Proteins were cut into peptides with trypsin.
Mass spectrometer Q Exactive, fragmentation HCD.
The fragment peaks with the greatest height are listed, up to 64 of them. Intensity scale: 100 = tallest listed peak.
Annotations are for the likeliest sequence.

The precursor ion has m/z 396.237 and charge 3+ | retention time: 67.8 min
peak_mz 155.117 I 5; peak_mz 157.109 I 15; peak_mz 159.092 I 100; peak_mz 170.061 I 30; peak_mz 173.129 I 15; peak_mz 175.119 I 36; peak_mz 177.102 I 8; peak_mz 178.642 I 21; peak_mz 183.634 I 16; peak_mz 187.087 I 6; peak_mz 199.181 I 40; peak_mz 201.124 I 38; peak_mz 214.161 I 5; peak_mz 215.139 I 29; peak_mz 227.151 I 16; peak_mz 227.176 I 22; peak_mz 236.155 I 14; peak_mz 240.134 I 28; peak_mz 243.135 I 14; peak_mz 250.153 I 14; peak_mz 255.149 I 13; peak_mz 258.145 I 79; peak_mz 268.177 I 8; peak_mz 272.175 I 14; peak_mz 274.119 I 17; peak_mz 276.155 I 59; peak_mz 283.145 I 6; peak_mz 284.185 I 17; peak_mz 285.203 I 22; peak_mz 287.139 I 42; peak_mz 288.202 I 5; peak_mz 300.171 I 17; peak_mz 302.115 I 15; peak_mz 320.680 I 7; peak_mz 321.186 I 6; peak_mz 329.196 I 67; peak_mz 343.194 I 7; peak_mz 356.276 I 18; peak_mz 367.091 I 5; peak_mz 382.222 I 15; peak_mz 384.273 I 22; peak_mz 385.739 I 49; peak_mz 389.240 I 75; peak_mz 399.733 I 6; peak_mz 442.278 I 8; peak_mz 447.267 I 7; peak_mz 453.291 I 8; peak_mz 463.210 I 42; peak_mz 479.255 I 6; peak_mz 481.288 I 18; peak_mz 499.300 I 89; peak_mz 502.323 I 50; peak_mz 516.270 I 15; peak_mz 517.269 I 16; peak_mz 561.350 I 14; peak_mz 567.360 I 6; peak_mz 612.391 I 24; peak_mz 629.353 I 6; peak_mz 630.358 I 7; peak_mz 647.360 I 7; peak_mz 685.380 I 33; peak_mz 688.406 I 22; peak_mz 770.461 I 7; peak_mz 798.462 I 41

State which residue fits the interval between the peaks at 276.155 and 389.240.
The gap amounts to 113.085; the matching residue is leucine or isoleucine (L/I) at residue mass 113.084.

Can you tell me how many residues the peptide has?
Residues: 9.

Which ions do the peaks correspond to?
276.155 [y_2+ +EK], 389.240 [y_3+ +L], 502.323 [y_4+ +L], 688.406 [y_5+ +W], 285.203 [b_2+ +RK], 384.273 [b_3+ +V], 499.300 [b_4+ +D], 250.153 [b_4++], 685.380 [b_5+ +W], 343.194 [b_5++], 798.462 [b_6+ +L], 399.733 [b_6++], 258.145 [y_2-H2O+], 268.177 [b_2-NH3+], 183.634 [b_3-H2O++], 481.288 [b_4-H2O+], 447.267 [b_7-H2O++], 356.276 [a_3+], 199.181 [int. LL-CO], 215.139 [int. LE-CO], 227.176 [int. LL], 243.135 [int. LE], 272.175 [int. WL-CO], 274.119 [int. DW-CO], 300.171 [int. WL], 302.115 [int. DW], 159.092 [imm W]

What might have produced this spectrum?
* RKVDWLLEK [99%]